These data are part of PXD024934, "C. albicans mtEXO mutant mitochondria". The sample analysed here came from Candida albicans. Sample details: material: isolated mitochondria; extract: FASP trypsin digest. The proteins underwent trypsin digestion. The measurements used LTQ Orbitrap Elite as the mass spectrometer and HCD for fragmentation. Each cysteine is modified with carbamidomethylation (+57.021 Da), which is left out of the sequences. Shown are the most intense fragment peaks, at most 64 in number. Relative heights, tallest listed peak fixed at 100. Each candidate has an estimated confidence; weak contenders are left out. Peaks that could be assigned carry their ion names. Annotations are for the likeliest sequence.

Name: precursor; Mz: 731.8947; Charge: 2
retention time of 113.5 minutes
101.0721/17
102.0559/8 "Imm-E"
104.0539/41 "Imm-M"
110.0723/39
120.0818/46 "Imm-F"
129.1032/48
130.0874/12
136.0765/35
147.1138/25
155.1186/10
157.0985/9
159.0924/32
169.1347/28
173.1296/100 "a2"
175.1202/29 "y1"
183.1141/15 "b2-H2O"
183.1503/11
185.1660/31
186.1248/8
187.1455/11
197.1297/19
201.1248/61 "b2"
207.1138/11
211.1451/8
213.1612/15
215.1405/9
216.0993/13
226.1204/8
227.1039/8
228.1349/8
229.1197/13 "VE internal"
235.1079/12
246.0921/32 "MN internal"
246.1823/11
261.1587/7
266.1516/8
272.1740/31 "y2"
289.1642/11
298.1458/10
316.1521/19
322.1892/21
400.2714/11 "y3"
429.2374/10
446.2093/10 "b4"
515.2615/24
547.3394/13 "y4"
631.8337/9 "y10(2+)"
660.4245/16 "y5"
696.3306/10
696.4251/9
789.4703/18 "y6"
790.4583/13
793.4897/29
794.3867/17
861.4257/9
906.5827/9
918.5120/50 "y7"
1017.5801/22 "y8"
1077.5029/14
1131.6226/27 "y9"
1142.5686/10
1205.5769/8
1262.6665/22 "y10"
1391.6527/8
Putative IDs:
- SIMNVEELFKPR [99%]
Mods: none; Calculated mass: 1461.7650 Da; Precursor mass error: +6.7 ppm; Matched intensity: 46%; Bond coverage: 10 of 11; From protein: Altered inheritance of mitochondria protein 9, mitochondrial (AIM9, Q5A922); Location: 388-399; Taxon: Candida albicans; Measured neutral mass: 1461.775 Da